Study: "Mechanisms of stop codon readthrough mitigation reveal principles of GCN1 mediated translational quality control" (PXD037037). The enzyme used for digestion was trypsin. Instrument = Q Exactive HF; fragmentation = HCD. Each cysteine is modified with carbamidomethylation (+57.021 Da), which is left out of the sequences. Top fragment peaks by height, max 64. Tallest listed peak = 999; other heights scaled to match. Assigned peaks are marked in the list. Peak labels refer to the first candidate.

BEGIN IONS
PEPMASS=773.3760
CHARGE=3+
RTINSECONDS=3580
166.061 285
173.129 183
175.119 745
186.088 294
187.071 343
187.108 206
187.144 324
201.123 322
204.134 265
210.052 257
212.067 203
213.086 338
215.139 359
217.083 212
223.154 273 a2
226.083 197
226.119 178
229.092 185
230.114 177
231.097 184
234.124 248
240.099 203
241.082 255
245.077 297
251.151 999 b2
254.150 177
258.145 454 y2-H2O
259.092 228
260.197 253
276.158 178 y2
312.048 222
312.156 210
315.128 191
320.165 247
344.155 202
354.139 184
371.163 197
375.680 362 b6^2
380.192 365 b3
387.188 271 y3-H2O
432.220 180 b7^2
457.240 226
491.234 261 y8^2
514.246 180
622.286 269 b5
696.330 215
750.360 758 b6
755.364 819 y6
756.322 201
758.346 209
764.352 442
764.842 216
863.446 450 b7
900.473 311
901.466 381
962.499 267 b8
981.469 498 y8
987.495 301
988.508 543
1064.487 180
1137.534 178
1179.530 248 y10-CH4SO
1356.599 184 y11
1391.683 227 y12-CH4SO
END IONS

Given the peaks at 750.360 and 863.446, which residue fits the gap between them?
For a gap of 113.086, the match is leucine or isoleucine (L/I), with residue mass 113.084.

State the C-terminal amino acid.
Lysine [K].

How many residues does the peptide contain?
19 amino acid residues.

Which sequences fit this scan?
- LHENQQIVIDM[Oxidation]PEHNVEEK [near certain, 99%]

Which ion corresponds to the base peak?
Ion b2 is the peak at m/z 251.151: the first 2 residues (LH), charge 1+.

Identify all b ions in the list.
b2, b3, b5, b6, b7 and b8.

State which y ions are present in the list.
y2, y6, y8 and y11.